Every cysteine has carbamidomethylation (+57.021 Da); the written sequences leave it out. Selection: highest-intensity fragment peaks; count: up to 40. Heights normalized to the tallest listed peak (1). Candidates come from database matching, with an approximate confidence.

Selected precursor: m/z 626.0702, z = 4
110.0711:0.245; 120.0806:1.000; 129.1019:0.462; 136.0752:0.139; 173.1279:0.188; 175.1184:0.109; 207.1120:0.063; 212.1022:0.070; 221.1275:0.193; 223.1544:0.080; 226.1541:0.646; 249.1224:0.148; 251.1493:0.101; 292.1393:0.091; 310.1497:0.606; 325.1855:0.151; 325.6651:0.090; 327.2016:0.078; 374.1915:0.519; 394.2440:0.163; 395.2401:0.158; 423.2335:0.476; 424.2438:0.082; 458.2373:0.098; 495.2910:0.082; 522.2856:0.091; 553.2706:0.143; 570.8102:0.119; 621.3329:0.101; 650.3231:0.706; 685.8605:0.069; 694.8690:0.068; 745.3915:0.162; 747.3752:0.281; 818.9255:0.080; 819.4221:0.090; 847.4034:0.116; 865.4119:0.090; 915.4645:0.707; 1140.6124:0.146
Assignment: ATHIPNSGSFTFTPKPAPPSYQR (confidence 99%)
Modified residues: none | Organism: Homo sapiens | Observed mass: 2500.252 Da
Interpreted peaks: 110.0711 [immonium H] | 120.0806 [immonium F] | 136.0752 [immonium Y] | 175.1184 [y1+] | 212.1022 [internal PN] | 221.1275 [internal FT-CO] | 223.1544 [internal HI-CO] | 226.1541 [internal PK] | 249.1224 [internal FT] | 251.1493 [internal HI] | 292.1393 [b3-H2O+] | 310.1497 [b3+] | 325.1855 [internal IPN] | 325.6651 [y5++] | 327.2016 [internal TPK] | 374.1915 [y6++] | 394.2440 [internal PKPA] | 395.2401 [a4+] | 423.2335 [b4+] | 458.2373 [y8++] | 522.2856 [y9++] | 553.2706 [y4+] | 570.8102 [y10++] | 621.3329 [y11++] | 650.3231 [y5+] | 685.8605 [y12-H2O++] | 694.8690 [y12++] | 745.3915 [y13++] | 747.3752 [y6+] | 818.9255 [y14++] | 819.4221 [y14++ iso1] | 847.4034 [b9-H2O+] | 865.4119 [b9+] | 915.4645 [y8+] | 1140.6124 [y10+]

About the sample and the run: Sample: Homo sapiens. Sample details: material: urine; clinical group: healthy; extract: protein fraction (ultrafiltration retentate, digested); fraction: fraction 7-9; method: LC-MS/MS, Q Exactive. The fragments were produced by HCD.